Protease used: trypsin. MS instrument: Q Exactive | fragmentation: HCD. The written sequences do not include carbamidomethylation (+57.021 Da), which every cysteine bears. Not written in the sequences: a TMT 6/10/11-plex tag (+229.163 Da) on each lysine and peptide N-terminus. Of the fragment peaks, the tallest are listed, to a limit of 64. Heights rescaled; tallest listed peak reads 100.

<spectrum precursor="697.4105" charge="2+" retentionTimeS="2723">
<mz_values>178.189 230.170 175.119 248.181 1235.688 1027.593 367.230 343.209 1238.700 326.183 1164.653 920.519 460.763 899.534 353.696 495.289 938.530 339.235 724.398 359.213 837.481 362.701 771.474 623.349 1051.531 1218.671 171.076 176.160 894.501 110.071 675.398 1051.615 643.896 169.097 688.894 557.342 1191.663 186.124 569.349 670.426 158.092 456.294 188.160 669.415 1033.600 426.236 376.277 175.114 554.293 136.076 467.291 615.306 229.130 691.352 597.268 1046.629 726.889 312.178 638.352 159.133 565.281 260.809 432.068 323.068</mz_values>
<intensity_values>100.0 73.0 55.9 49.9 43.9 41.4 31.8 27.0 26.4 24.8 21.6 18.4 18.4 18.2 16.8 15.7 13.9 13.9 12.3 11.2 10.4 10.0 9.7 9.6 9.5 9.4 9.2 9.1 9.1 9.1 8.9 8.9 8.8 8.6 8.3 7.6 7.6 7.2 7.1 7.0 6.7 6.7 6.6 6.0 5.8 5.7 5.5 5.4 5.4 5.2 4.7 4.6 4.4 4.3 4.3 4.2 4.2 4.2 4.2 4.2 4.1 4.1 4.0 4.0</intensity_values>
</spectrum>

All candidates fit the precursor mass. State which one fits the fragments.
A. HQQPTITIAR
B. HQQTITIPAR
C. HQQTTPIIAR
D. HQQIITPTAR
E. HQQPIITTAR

(B)
Match counts for b and y ions: 7 for A, 15 for B, 9 for C, 7 for D and 7 for E.

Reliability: very high
Fragment ions: imm. H = 110.071, y1-NH3 = 158.092, internal PA = 169.097, y1 = 175.119, y2-NH3 = 229.130, intact tag = 230.170, y3-NH3 = 326.183, a1 = 339.235, y3 = 343.209, b1 = 367.230, y4 = 456.294, b6-H2O²⁺ = 460.763, a2 = 467.291, b2 = 495.289, y5 = 557.342, b3 = 623.349, y6 = 670.426, prec-NH3²⁺ = 688.894, b4 = 724.398, y7 = 771.474, b5 = 837.481, y8 = 899.534, b6-H2O = 920.519, b6 = 938.530, y9 = 1027.593, b7-H2O = 1033.600, b7 = 1051.615